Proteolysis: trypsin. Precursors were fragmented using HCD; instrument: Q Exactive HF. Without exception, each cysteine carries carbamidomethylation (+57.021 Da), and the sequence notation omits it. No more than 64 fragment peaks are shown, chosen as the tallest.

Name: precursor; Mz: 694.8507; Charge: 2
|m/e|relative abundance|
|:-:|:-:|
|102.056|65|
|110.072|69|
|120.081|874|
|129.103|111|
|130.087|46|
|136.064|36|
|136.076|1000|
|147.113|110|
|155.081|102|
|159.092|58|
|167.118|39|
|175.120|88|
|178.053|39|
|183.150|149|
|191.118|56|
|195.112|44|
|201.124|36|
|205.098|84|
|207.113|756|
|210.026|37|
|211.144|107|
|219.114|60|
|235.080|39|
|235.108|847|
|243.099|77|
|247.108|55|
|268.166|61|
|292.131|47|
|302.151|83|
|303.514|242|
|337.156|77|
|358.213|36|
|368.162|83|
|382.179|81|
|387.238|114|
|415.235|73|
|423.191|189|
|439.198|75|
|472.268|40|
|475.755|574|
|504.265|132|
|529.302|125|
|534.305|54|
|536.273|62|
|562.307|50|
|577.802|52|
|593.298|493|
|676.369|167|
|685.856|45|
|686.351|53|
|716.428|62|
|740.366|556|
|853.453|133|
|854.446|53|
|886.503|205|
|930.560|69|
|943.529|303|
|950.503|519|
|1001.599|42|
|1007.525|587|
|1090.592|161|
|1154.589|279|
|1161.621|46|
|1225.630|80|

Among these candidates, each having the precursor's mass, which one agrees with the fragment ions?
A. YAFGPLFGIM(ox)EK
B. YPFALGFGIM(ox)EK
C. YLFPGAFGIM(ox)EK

Option A.

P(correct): 0.99
Interpreted peaks: {"y1+": 147.113, "y3+": 423.191, "y4+": 536.273, "y5+": 593.298, "y6+": 740.366, "y7+": 853.453, "y8+": 950.503, "y8++": 475.755, "y9+": 1007.525, "y9++": 504.265, "y10+": 1154.589, "y10++": 577.802, "y11+": 1225.630, "b2+": 235.108, "b3+": 382.179, "b4+": 439.198, "y1-H2O+": 129.103, "y1-NH3+": 130.087, "y5-CH4SO+": 529.302, "y6-CH4SO+": 676.369, "y8-CH4SO+": 886.503, "y9-CH4SO+": 943.529, "y9-CH4SO++": 472.268, "y10-CH4SO+": 1090.592, "a2+": 207.113, "internal GP": 155.081, "internal PL-CO": 183.150, "internal AF-CO": 191.118, "internal FG": 205.098, "internal PL": 211.144, "internal AF": 219.114, "internal GPL": 268.166, "internal FGP": 302.151, "internal PLF": 358.213, "internal FGPL": 415.235, "immonium E": 102.056, "immonium F": 120.081, "immonium Y": 136.076}